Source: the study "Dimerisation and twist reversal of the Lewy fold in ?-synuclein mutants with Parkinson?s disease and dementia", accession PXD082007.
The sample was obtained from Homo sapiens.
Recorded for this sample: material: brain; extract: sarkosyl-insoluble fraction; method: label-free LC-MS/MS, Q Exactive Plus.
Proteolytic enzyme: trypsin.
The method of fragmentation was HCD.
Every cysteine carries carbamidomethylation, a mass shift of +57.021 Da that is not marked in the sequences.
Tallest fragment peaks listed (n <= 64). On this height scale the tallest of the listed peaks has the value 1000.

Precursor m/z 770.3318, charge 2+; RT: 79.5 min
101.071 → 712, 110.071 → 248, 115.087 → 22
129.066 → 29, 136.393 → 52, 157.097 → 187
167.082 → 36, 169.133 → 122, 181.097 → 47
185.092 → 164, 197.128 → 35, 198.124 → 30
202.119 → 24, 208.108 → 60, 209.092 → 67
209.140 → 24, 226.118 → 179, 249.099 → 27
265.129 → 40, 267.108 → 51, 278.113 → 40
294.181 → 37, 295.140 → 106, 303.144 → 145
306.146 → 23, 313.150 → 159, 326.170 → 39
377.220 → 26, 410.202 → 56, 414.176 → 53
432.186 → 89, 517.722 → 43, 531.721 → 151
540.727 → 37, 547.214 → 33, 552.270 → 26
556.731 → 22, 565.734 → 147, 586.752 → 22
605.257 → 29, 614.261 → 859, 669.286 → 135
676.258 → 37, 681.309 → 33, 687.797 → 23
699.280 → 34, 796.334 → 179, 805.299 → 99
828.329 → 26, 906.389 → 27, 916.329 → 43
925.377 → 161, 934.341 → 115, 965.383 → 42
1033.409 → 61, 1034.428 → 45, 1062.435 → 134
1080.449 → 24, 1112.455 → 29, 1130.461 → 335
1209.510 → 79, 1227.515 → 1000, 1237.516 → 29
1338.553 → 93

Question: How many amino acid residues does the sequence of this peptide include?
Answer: 13 amino acid residues.

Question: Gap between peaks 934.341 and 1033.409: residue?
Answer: The observed gap, 99.068, agrees with the residue mass of valine (V), 99.068.

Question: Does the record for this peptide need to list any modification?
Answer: Negative.

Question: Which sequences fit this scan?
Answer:
- SPQPPVEEEDEHF: 99%

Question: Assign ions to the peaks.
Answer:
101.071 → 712 immonium Q, 110.071 → 248 immonium H, 115.087 → 22 ?
129.066 → 29 ?, 136.393 → 52 ?, 157.097 → 187 a2
167.082 → 36 b2-18, 169.133 → 122 internal PV-28, 181.097 → 47 ?
185.092 → 164 b2, 197.128 → 35 internal PV, 198.124 → 30 internal PQ-28
202.119 → 24 ?, 208.108 → 60 ?, 209.092 → 67 ?
209.140 → 24 ?, 226.118 → 179 internal PQ, 249.099 → 27 internal EH-18
265.129 → 40 ?, 267.108 → 51 internal EH, 278.113 → 40 ?
294.181 → 37 internal PPV, 295.140 → 106 b3-18, 303.144 → 145 y2
306.146 → 23 ?, 313.150 → 159 b3, 326.170 → 39 internal PVE
377.220 → 26 ?, 410.202 → 56 b4, 414.176 → 53 y3-18
432.186 → 89 y3, 517.722 → 43 ?, 531.721 → 151 ?
540.727 → 37 ?, 547.214 → 33 y4, 552.270 → 26 ?
556.731 → 22 y9-18^2, 565.734 → 147 y9^2, 586.752 → 22 ?
605.257 → 29 y10-18^2, 614.261 → 859 y10^2, 669.286 → 135 y11-18^2
676.258 → 37 y5, 681.309 → 33 internal PPVEEE, 687.797 → 23 b12^2
699.280 → 34 internal PVEEED, 796.334 → 179 ?, 805.299 → 99 y6
828.329 → 26 ?, 906.389 → 27 ?, 916.329 → 43 y7-18
925.377 → 161 ?, 934.341 → 115 y7, 965.383 → 42 ?
1033.409 → 61 y8, 1034.428 → 45 ?, 1062.435 → 134 ?
1080.449 → 24 ?, 1112.455 → 29 y9-18, 1130.461 → 335 y9
1209.510 → 79 y10-18, 1227.515 → 1000 y10, 1237.516 → 29 b11
1338.553 → 93 y11-17

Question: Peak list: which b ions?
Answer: b2, b3, b4, b11 and b12.

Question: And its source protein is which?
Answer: Heterogeneous nuclear ribonucleoprotein U (HNRNPU, Q00839), residues 271 to 283.